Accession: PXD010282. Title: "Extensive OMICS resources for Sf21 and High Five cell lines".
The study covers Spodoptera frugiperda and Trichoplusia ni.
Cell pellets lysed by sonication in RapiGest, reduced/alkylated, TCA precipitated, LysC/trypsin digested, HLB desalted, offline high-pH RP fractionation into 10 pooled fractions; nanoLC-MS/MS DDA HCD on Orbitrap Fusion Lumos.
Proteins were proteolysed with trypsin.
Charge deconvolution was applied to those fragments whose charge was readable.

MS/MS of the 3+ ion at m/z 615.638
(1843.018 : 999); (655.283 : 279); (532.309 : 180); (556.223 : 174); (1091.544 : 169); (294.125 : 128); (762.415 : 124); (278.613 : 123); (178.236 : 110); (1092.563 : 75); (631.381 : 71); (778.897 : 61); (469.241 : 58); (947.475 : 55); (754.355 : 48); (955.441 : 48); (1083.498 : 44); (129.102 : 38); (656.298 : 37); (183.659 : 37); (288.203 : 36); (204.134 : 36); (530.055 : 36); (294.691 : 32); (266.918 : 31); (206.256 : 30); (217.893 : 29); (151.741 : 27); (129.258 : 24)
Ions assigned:
- y2, 204.134
- y5, 532.309
- y6, 631.381
- y7, 762.415
- y11, 1091.544
- b5, 556.223
- b5 2+, 278.613
- b6, 655.283
- b7, 754.355
- b10, 955.441
- b11, 1083.498
- y1-H2O, 129.102
Shortlist:
  HAAEM[+15.9949]VVGSGQMVLQSGK (prob. 90%)
PTMs: oxidation on M5; Monoisotopic mass: 1843.8921 Da; Share of listed intensity explained: 42%; Backbone bonds with an ion: 8 of 17; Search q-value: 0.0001; Organism: Trichoplusia ni